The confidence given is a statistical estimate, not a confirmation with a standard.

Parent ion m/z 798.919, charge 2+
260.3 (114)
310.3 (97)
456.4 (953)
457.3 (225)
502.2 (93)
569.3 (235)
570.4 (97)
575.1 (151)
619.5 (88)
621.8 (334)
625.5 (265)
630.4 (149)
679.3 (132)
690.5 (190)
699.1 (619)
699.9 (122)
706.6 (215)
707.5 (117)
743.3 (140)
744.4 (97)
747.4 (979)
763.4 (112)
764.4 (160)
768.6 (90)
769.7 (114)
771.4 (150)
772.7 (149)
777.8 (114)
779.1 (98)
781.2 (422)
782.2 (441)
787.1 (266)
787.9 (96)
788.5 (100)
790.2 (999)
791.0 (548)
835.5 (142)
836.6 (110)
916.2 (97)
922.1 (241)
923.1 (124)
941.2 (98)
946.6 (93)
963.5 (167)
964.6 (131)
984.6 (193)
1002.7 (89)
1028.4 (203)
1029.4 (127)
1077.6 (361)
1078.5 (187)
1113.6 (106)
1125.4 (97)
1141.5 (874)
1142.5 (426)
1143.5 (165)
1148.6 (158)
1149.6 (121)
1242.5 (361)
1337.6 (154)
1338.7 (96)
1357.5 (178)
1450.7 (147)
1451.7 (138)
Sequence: AEFTANQEHLPVLK
ID confidence: very strong, 99%
Modified residues: none
Monoisotopic mass: 1595.8308 Da
Assignments: 260.3 y2, 456.4 y4, 457.3 y4 M+1, 502.2 b5-H2O, 569.3 y5, 570.4 y5 M+1, 575.1 y10 2+, 625.5 y11 2+, 699.1 y12 2+, 706.6 y6, 707.5 y6 M+1, 763.4 y13 2+, 790.2 precursor-H2O 2+, 835.5 y7, 946.6 y8-NH3, 963.5 y8, 964.6 y8 M+1, 1028.4 b9, 1029.4 b9 M+1, 1077.6 y9, 1078.5 y9 M+1, 1141.5 b10, 1142.5 b10 M+1, 1148.6 y10, 1149.6 y10 M+1, 1337.6 b12, 1338.7 b12 M+1, 1450.7 b13, 1451.7 b13 M+1

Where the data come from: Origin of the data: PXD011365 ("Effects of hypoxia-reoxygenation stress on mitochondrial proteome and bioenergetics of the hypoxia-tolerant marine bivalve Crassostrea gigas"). The sample was obtained from Magallana gigas. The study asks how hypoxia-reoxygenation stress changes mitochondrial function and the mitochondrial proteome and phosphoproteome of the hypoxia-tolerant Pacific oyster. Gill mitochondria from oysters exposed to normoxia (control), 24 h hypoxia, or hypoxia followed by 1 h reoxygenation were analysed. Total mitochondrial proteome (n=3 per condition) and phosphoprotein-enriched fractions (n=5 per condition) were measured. Digested with trypsin. Fragment tolerance: 0.5 m/z.